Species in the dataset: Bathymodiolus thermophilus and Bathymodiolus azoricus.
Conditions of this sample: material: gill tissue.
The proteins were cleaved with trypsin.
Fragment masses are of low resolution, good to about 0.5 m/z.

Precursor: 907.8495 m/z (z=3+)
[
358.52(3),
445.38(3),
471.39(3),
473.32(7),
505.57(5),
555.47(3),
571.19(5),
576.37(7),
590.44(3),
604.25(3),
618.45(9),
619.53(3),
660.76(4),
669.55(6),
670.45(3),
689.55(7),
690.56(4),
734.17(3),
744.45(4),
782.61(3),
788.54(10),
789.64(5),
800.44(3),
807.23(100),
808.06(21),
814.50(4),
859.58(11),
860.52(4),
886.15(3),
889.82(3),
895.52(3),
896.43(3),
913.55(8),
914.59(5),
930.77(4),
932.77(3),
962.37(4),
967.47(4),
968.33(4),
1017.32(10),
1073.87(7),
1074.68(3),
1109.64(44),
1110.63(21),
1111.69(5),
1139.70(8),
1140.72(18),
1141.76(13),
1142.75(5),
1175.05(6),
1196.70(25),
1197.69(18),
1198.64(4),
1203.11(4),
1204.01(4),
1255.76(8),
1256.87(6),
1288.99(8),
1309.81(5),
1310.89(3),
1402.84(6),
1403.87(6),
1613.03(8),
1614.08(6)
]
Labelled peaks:
| m/z | ion |
|---|---|
| 445.38 | y5 |
| 576.37 | y6 |
| 689.55 | y7 |
| 788.54 | y8 |
| 859.58 | y9 |
| 1140.72 | y12 |
| 1255.76 | y13 |
| 1402.84 | y14 |
| 1613.03 | y16 |
| 807.23 | y16++ |
| 800.44 | b8 |
| 913.55 | b9 |
| 1109.64 | b11 |
| 555.47 | b11++ |
| 734.17 | b14++ |
| 1017.32 | b20++ |
| 1073.87 | b21++ |
| 1203.11 | b24++ |
| 895.52 | b9-H2O |
| 690.56 | y7 13C |
| 789.64 | y8 13C |
| 860.52 | y9 13C |
| 914.59 | b9 13C |
| 1110.63 | b11 13C |
| 1141.76 | y12 13C |
| 1256.87 | y13 13C |
| 1403.87 | y14 13C |
| 1614.08 | y16 13C |
Leading candidate: VTGVDKEAIPVPIFDPLAAVIMAGGIK
Confidence: almost certain
Modifications: none; Elemental formula: C126H209N29O35S; Calculated monoisotopic mass: 2720.5187 Da; Explained intensity: 62%; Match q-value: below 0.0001; Order not shown by the fragments: V1-A8, P10-V11, P12-I13, P16-A18, A23-G24, G25-K27